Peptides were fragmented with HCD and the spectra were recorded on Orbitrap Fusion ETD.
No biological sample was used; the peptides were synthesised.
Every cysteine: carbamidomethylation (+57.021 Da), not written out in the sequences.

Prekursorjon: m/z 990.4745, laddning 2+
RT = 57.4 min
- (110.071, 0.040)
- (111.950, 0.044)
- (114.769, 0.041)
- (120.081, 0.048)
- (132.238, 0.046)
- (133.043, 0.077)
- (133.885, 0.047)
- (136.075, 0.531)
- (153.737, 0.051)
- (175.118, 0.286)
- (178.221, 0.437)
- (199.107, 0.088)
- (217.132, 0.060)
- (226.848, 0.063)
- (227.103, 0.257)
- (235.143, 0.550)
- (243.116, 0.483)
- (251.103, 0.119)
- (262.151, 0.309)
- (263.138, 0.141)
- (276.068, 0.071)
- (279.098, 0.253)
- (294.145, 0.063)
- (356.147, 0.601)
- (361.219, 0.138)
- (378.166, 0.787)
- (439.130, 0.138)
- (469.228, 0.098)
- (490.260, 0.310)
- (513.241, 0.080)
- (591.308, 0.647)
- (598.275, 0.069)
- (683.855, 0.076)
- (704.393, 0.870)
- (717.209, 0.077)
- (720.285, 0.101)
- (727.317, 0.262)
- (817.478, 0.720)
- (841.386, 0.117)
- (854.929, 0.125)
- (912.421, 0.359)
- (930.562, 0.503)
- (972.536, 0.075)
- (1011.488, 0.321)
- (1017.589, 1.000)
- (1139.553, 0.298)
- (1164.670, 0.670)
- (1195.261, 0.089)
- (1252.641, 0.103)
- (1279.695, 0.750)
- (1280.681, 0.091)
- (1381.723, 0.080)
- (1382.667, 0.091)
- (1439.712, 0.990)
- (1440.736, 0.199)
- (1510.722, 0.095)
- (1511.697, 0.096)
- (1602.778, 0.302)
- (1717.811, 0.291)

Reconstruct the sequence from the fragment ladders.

From precursor m/z 990.4745 and charge 2+, the neutral mass comes to 1978.934 Da.

y ions: C-terminus first, starting mass water plus a proton (19.018):
y1 175.118: +156.100 = R
y2 262.151: +87.033 = S
y3 361.219: +99.068 = V
y4 490.260: +129.041 = E
y5 591.308: +101.048 = T
y6 704.393: +113.085 = L/I
y7 817.478: +113.085 = L/I
y8 930.562: +113.084 = L/I
y9 1017.589: +87.027 = S
y10 1164.670: +147.081 = F
y11 1279.695: +115.025 = D
y12 1439.712: +160.017 = C(+57.02)
y13 1602.778: +163.066 = Y
y14 1717.811: +115.033 = D
What remains between the final y ion and the whole peptide (MH+)? 262.13 = a gap (could be V + Y, in either order)

b series, read from the N-terminus, beginning at a proton (1.007):
b2 263.138: +262.131 = a gap (could be V + Y, in either order)
b3 378.166: +115.028 = D

Combined: [262.131]DYCDFSLLLTEVSR. These steps give only the mass of each gap. Each L may be isoleucine.

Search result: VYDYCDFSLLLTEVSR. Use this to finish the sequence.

Gap 262.131 -> VY (262.132)
Peptide mass: 1978.935 Da (calculated).

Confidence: very strong, 99%
Peak assignments:
- F immonium, 120.08
- C(cam) immonium, 133.04
- Y immonium, 136.08
- y1, 175.12
- a2, 235.14
- internal YD-CO, 251.10
- y2, 262.15
- b2, 263.14
- internal CD, 276.07
- internal YD, 279.10
- y3, 361.22
- b3, 378.17
- internal DYC, 439.13
- y4, 490.26
- y5, 591.31
- y6, 704.39
- y7, 817.48
- y8, 930.56
- y9, 1017.59
- y10, 1164.67
- y11, 1279.70
- y11 isotope, 1280.68
- y12, 1439.71
- y12 isotope, 1440.74
- y13, 1602.78
- y14, 1717.81